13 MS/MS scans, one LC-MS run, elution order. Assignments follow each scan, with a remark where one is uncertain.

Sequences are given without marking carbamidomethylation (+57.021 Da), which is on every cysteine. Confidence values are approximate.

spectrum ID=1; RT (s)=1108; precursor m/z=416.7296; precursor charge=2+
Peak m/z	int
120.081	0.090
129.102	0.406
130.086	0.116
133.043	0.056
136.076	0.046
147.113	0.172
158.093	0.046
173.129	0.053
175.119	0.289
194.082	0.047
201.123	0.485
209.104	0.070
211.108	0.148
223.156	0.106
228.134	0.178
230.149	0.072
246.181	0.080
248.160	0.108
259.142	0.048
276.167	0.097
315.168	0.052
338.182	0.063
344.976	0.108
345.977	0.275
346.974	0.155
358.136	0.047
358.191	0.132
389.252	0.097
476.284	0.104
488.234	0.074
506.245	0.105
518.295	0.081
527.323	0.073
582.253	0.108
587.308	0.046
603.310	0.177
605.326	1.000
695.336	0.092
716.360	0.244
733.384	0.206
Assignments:
  175.119 y1
  276.167 y2
  389.252 y3
  518.295 y4
  605.326 y5
  733.384 y6
  228.134 b2
  315.168 b3
  158.093 y1-NH3
  259.142 y2-NH3
  716.360 y6-NH3
  358.191 y6-H2O++
  211.108 b2-NH3
Likeliest peptide: VQSELTR, 0.99
Modifications: none
Calculated monoisotopic mass: 831.4450 Da
Intensity explained: 44%
Backbone bonds with an ion: 6 of 6
Organism: Dicentrarchus labrax
Measured neutral mass: 831.445 Da

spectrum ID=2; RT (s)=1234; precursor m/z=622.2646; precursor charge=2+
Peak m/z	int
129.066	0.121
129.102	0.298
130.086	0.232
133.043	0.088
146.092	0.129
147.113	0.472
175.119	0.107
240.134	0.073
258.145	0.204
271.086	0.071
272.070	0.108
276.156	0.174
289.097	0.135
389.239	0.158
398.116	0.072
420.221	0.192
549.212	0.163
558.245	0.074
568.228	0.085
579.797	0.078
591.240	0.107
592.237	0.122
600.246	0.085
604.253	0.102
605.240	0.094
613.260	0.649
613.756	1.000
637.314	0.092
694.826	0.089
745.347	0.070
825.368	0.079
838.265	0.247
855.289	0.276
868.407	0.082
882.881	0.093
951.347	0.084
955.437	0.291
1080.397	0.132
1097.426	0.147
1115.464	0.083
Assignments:
  147.113 y1
  276.156 y2
  389.239 y3
  868.407 y8
  955.437 y9
  1115.464 y10
  558.245 y10++
  289.097 b2
  855.289 b8
  1097.426 b10
  129.102 y1-H2O
  130.086 y1-NH3
  258.145 y2-H2O
  271.086 b2-H2O
  272.070 b2-NH3
  838.265 b8-NH3
  951.347 b9-NH3
  1080.397 b10-NH3
  613.260 prec-H2O++
  613.756 prec-NH3++
  133.043 immonium C(cam)
Likeliest peptide: QCSGSTPDLEK, carrying a sodium ion in place of a proton (+21.982 Da) at an undetermined site, 0.90
Measured neutral mass: 1242.515 Da

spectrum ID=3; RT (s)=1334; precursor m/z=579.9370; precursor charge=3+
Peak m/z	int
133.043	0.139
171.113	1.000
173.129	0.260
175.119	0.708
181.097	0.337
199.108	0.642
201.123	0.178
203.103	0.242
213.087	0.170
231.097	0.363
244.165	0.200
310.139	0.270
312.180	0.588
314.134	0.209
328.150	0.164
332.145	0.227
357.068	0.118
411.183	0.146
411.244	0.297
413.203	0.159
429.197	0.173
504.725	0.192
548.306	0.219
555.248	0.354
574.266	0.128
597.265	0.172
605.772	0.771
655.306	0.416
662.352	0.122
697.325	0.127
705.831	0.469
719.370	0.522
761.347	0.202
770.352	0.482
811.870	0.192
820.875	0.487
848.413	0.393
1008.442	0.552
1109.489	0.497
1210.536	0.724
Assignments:
  175.119 y1
  312.180 y2
  411.244 y3
  548.306 y4
  662.352 y5
  719.370 y6
  848.413 y7
  1008.442 y8
  504.725 y8++
  1109.489 y9
  555.248 y9++
  1210.536 y10
  605.772 y10++
  655.306 y11++
  705.831 y12++
  770.352 y13++
  820.875 y14++
  199.108 b2
  328.150 b3
  429.197 b4
  597.265 y10-NH3++
  761.347 y13-H2O++
  811.870 y14-H2O++
  181.097 b2-H2O
  310.139 b3-H2O
  411.183 b4-H2O
  171.113 a2
  574.266 prec-NH3+++
  173.129 int TV-CO
  201.123 int TV
  203.103 int TT
  213.087 int TE-H2O
  231.097 int TE
  314.134 int TET-H2O
  332.145 int TET
  133.043 immonium C(cam)
Likeliest peptide: PTETVTTCEGNHVHR, 0.99
Modifications: only the fixed ones
Calculated monoisotopic mass: 1736.7900 Da
Intensity explained: 96%
Backbone bonds with an ion: 14 of 14
Measured neutral mass: 1736.789 Da

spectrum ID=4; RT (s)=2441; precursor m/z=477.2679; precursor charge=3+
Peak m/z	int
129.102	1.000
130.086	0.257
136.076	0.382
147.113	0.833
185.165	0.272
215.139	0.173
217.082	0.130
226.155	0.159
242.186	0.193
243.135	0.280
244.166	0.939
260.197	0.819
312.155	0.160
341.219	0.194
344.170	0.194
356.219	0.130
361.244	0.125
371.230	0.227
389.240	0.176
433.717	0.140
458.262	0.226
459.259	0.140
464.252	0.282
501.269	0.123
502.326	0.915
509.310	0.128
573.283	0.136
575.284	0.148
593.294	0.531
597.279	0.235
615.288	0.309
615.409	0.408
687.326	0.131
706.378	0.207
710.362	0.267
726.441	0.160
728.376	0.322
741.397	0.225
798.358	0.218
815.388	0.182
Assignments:
  147.113 y1
  260.197 y2
  389.240 y3
  502.326 y4
  615.409 y5
  242.186 b2
  371.230 b3
  458.262 b4
  573.283 b5
  687.326 b6
  344.170 b6++
  815.388 b7
  129.102 y1-H2O
  130.086 y1-NH3
  726.441 y6-NH3
  798.358 b7-NH3
  215.139 int LE-CO
  217.082 int ES
  243.135 int LE
  356.219 int ILE
Likeliest peptide: LKESDNQILELK, 0.75
Measured neutral mass: 1428.782 Da

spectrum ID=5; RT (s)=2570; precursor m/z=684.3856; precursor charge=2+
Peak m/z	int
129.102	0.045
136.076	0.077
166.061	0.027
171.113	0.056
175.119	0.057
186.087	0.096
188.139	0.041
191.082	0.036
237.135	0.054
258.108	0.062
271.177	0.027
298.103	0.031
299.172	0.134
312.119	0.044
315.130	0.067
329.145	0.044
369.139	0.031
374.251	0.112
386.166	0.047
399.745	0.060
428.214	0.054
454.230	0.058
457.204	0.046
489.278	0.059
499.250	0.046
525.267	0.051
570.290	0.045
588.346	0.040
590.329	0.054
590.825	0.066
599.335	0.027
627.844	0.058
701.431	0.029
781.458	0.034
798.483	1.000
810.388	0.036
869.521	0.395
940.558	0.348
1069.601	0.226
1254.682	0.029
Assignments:
  175.119 y1
  374.251 y3
  489.278 y4
  588.346 y5
  701.431 y6
  798.483 y7
  399.745 y7++
  869.521 y8
  940.558 y9
  1069.601 y10
  599.335 y11++
  1254.682 y12
  627.844 y12++
  171.113 b2
  299.172 b3
  428.214 b4
  499.250 b5
  570.290 b6
  781.458 y7-NH3
  590.329 y11-H2O++
  590.825 y11-NH3++
  271.177 a3
  186.087 int GQ
  258.108 int QE
  315.130 int GQE
  329.145 int QEA
  386.166 int GQEA
Likeliest peptide: LGQEAAPLVDKAR, 0.99
Modifications: none
Calculated monoisotopic mass: 1366.7569 Da
Intensity explained: 85%
Backbone bonds with an ion: 11 of 12
Organism: Dicentrarchus labrax
Measured neutral mass: 1366.757 Da

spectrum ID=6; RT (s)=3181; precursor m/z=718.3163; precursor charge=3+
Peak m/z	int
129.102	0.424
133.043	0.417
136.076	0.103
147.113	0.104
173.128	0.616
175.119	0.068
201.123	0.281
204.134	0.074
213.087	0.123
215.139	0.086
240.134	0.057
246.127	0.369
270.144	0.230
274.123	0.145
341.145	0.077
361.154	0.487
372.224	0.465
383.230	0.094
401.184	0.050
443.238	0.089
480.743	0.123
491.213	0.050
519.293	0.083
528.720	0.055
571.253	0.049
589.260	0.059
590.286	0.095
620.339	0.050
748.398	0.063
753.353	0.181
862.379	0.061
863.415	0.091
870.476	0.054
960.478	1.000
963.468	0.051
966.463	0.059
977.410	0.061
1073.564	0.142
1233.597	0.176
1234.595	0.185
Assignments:
  175.119 y1
  590.286 y5
  753.353 y6
  966.463 y8
  528.720 b9++
  136.076 immonium Y
Likeliest peptide: VN[Deamidated]EHAFNQDMNVYNTAER, 0.30; else VNEHAFN[Deamidated]QDMNVYNTAER, 0.30; else VNEHAFNQ[Deamidated]DMNVYNTAER, 0.15
Measured neutral mass: 2151.927 Da

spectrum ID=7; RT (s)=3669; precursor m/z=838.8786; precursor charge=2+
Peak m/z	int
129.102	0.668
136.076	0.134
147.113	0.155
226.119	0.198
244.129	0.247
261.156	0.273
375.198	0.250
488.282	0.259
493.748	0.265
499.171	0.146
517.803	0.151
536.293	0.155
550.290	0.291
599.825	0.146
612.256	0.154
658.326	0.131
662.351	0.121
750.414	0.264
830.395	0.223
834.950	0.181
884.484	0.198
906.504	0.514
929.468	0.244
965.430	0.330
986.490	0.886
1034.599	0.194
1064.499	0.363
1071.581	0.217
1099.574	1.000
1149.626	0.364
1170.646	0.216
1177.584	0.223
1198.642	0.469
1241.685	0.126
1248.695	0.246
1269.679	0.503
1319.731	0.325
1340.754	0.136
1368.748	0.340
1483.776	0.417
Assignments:
  658.326 y5
  965.430 y7
  1064.499 y8
  1177.584 y9
  499.171 b4
  612.256 b5
Likeliest peptide: NSCHLVFCAPWER with an M+1 precursor, 0.85
Modifications: only the fixed ones
Calculated monoisotopic mass: 1674.7395 Da
Intensity explained: 11%
Backbone bonds with an ion: 4 of 12
Organism: Dicentrarchus labrax
Measured neutral mass: 1675.743 Da (M+1 peak)

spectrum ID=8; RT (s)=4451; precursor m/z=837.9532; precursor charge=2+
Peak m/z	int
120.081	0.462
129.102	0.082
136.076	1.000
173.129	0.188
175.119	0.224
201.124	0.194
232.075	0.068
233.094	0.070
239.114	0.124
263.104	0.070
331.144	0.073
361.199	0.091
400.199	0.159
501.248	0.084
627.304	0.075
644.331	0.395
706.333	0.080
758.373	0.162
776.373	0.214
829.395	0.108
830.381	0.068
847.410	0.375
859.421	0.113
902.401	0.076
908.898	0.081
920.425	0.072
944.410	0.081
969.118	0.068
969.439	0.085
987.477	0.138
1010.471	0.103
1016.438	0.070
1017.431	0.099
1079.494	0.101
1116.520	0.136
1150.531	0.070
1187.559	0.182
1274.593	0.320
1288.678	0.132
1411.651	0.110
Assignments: no ion series assigned
Likeliest peptide: no reliable match
Measured neutral mass: 1673.892 Da

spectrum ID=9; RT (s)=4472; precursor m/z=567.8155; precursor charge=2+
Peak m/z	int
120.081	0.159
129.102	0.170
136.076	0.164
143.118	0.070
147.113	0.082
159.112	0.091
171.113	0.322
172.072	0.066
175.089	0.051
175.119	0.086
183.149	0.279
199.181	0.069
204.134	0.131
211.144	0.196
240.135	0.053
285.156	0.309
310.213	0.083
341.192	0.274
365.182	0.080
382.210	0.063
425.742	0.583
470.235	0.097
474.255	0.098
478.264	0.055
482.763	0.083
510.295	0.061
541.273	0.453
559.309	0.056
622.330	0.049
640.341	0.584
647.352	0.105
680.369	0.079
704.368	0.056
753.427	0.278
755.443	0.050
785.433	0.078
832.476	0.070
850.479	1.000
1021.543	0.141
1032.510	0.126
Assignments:
  147.113 y1
  204.134 y2
  341.192 y3
  470.235 y4
  541.273 y5
  640.341 y6
  753.427 y7
  850.479 y8
  425.742 y8++
  482.763 y9++
  1021.543 y10
  171.113 b2
  285.156 b3
  382.210 b4
  129.102 y1-H2O
  622.330 y6-H2O
  474.255 y9-NH3++
  365.182 b4-NH3
  478.264 b5-NH3
  143.118 a2
  559.309 prec-NH3++
  172.072 int GN
  183.149 int PL-CO
  211.144 int PL
  310.213 int PLV
  510.295 int PLVAE
  647.352 int PLVAEH
Likeliest peptide: LGNPLVAEHGK, 0.99
Modifications: none
Calculated monoisotopic mass: 1133.6193 Da
Intensity explained: 84%
Backbone bonds with an ion: 10 of 10
Measured neutral mass: 1133.616 Da

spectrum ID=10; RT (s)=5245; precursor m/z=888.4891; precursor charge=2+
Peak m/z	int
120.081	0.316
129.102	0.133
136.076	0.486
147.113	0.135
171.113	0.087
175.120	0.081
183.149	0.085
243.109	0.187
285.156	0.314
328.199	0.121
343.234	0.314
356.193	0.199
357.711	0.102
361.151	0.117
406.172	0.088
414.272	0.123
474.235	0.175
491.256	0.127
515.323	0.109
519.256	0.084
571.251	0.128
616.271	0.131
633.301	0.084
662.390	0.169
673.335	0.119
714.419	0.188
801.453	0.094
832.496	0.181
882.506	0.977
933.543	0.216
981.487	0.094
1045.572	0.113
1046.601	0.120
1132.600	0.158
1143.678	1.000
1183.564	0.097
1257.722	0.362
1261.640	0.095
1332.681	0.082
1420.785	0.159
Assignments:
  147.113 y1
  343.234 y3
  414.272 y4
  515.323 y5
  662.390 y6
  832.496 y8
  933.543 y9
  1143.678 y11
  1257.722 y12
  1420.785 y13
  171.113 b2
  285.156 b3
  356.193 b4
  519.256 b5
  633.301 b6
  129.102 y1-H2O
  616.271 b6-NH3
  328.199 a4
  243.109 int GNA
  406.172 int GNAY
  120.081 immonium F
  136.076 immonium Y
Likeliest peptide: IGNAYNPLTGIFTAPVK, 0.99
Modifications: none
Calculated monoisotopic mass: 1774.9618 Da
Intensity explained: 63%
Backbone bonds with an ion: 12 of 16
Organism: Dicentrarchus labrax
Measured neutral mass: 1774.964 Da

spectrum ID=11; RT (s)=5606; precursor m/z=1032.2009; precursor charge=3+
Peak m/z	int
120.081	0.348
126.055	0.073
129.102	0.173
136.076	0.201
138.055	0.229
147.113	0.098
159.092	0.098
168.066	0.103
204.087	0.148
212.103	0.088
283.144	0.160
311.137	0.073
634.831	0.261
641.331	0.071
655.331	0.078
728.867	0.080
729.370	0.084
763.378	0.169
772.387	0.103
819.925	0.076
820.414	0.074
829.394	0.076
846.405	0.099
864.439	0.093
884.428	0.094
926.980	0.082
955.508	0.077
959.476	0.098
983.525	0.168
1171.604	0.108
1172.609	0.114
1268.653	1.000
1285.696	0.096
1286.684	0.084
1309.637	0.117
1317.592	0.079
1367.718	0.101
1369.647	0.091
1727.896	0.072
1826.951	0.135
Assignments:
  147.113 y1
  955.508 y8
  1171.604 y10
  1268.653 y11
  634.831 y11++
  1367.718 y12
  819.925 y15++
  311.137 b2
  884.428 b7
  1309.637 b11
  655.331 b11++
  728.867 b12++
  772.387 b13++
  1727.896 b15
  864.439 b15++
  1826.951 b16
  129.102 y1-H2O
  763.378 b13-H2O++
  820.414 b14-NH3++
  283.144 a2
  120.081 immonium F
  136.076 immonium Y
  729.370 b12++ isotope
  1172.609 y10 isotope
Likeliest peptide: FYSTQTRPQSLFSLAVPSESNAFLLYK, 0.90
Modifications: none
Calculated monoisotopic mass: 3093.5811 Da
Intensity explained: 70%
Backbone bonds with an ion: 10 of 26
Organism: Dicentrarchus labrax
Measured neutral mass: 3093.581 Da

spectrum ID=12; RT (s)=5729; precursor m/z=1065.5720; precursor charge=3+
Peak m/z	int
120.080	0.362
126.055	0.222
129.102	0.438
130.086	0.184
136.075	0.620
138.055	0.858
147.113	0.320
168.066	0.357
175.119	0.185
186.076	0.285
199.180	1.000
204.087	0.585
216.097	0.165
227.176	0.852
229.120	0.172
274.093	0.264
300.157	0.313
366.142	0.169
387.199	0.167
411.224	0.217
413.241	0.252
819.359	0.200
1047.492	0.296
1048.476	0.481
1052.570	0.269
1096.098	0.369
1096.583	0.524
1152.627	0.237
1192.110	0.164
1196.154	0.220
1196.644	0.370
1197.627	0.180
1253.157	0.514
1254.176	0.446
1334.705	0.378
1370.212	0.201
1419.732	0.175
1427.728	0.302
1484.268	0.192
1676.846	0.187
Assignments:
  147.113 y1
  411.224 y3
  1052.570 y19++
  1152.627 y21++
  1196.154 y22++
  1253.157 y23++
  1334.705 y24++
  1370.212 y25++
  1427.728 y26++
  1484.268 y27++
  227.176 b2
  129.102 y1-H2O
  130.086 y1-NH3
  199.180 a2
  229.120 int ID
  300.157 int IDA
  413.241 int IIDA
  136.075 immonium Y
Likeliest peptide: LIIDAYNSLSSEVILENGRLPEGVSITYK with an M+1 precursor, 0.90
Modifications: none
Calculated monoisotopic mass: 3192.6918 Da
Intensity explained: 49%
Backbone bonds with an ion: 10 of 28
Organism: Dicentrarchus labrax
Measured neutral mass: 3193.694 Da (M+1 peak)

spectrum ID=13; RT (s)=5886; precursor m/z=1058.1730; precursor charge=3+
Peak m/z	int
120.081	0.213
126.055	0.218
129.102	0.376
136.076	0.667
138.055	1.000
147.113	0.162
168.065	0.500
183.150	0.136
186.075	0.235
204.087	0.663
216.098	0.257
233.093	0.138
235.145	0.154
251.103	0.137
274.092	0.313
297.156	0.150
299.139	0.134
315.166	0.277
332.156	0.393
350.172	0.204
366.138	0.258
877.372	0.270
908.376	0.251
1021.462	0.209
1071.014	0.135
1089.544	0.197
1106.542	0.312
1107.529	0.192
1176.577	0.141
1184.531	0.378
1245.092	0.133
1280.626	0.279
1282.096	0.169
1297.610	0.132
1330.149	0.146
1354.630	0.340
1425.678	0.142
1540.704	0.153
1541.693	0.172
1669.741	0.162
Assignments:
  147.113 y1
  1071.014 y21++
  1106.542 y22++
  1245.092 y24++
  1280.626 y25++
  1330.149 y26++
  251.103 b2
  350.172 b3
  1176.577 b22++
  129.102 y1-H2O
  233.093 b2-H2O
  332.156 b3-H2O
  216.098 int ASG
  136.076 immonium Y
Likeliest peptide: YSVYVANYASGNVGPHALLEMDETASDVAK with an M+1 precursor, 0.90
Modifications: none
Calculated monoisotopic mass: 3170.4866 Da
Intensity explained: 33%
Backbone bonds with an ion: 9 of 29
Measured neutral mass: 3171.497 Da (M+1 peak)

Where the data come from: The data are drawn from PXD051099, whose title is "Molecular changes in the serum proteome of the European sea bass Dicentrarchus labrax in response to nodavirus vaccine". Material from Dicentrarchus labrax was analysed. The study characterises the serum proteome of European sea bass by shotgun proteomics and compares serum from fish vaccinated against red-spotted grouper nervous necrosis nodavirus (RGNNV) with serum from unvaccinated fish. The sample: material: blood serum. Digestion protease: trypsin. Analysis was carried out on Orbitrap Exploris 480.